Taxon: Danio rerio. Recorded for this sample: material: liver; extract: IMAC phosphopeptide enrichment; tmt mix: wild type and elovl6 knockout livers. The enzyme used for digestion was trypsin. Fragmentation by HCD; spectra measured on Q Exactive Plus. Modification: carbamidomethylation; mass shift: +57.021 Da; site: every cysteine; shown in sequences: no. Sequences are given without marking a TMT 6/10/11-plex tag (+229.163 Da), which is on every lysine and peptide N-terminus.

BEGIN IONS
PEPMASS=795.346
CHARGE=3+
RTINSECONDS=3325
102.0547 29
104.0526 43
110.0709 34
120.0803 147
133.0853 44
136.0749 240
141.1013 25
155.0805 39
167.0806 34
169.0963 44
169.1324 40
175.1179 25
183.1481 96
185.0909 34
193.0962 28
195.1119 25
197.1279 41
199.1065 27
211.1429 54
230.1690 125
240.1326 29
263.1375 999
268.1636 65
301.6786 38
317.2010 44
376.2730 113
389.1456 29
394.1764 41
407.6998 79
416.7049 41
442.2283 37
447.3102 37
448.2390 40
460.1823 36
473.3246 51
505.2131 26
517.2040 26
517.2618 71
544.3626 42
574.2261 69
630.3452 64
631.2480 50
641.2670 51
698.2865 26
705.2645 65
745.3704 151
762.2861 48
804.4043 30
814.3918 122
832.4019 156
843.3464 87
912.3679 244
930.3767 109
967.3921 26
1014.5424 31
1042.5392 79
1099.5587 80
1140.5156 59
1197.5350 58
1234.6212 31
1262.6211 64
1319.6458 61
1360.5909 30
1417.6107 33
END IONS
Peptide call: SMS(+79.97)LDSPLGYGPGSM(+15.99)ANMPF (95%)
Mods: phosphorylation on S3 and oxidation on M15 | Molecular formula: C97[13C]4H156N22[15N]O35PS3 | Calculated monoisotopic mass: 2383.0138 Da | Share of listed intensity explained: 72% | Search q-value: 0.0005 | Protein: B-cell CLL/lymphoma 9-like protein (bcl9l, Q67FY3) | Position in protein: 1511-1530 | Protein's organism: Danio rerio | Neutral mass: 2383.016 Da | Order not fixed by the main ion series: S3-D5, P7-L8, P12-N17, P19-F20
Identified fragments:
  263.1375 y2
  394.1764 y3
  967.3921 y9
  317.2010 b1
  448.2390 b2
  843.3464 b5
  930.3767 b6
  1140.5156 b8
  1197.5350 b9
  1360.5909 b10
  1417.6107 b11
  517.2618 b3-H3PO4
  630.3452 b4-H3PO4
  745.3704 b5-H3PO4
  832.4019 b6-H3PO4
  912.3679 b6-H2O
  1042.5392 b8-H3PO4
  1099.5587 b9-H3PO4
  1262.6211 b10-H3PO4
  1319.6458 b11-H3PO4
  155.0805 internal-GP
  167.0806 internal-SP-H2O
  183.1481 internal-PL-CO
  185.0909 internal-SP
  211.1429 internal-PL
  268.1636 internal-PLG
  389.1456 internal-PGSM(+15.99)
  460.1823 internal-PGSM(+15.99)A
  574.2261 internal-PGSM(+15.99)AN
  104.0526 imm M
  120.0803 imm F
  136.0749 imm Y
  230.1690 intact tag